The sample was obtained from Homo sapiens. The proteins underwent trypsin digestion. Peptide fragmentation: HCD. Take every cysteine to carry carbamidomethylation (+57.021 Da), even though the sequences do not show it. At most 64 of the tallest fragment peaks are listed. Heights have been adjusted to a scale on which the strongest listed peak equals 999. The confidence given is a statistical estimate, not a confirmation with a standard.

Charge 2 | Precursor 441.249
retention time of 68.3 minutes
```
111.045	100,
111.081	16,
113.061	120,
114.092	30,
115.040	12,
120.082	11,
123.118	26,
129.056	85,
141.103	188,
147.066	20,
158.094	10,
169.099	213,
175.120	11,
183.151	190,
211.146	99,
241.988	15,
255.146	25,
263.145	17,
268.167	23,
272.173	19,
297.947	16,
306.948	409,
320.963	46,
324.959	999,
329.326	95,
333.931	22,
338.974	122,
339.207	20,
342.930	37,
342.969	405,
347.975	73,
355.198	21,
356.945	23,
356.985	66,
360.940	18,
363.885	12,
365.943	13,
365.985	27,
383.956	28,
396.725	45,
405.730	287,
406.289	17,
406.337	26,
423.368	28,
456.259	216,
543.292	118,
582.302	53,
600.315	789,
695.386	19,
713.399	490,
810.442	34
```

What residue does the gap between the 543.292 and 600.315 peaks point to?
Gap: 57.023 | Match: glycine (G) | Residue mass: 57.021

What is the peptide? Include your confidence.
APLGSPSPR
Estimated probability: 99%

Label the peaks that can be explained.
175.120 (y1) | 272.173 (y2) | 456.259 (y4) | 543.292 (y5) | 600.315 (y6) | 713.399 (y7) | 405.730 (y8++) | 169.099 (b2) | 339.207 (b4) | 158.094 (y1-NH3) | 255.146 (y2-NH3) | 263.145 (y5-H2O++) | 582.302 (y6-H2O) | 695.386 (y7-H2O) | 396.725 (y8-H2O++) | 141.103 (a2) | 183.151 (int. PL-CO) | 211.146 (int. PL) | 268.167 (int. PLG) | 355.198 (int. PLGS)

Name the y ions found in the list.
y1, y2, y4, y5, y6, y7 and y8.

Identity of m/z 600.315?
You are looking at y6 at m/z 600.315, which corresponds to the last 6 residues (GSPSPR), charge 1+.

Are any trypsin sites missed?
No site was missed.

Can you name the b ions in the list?
b2 and b4.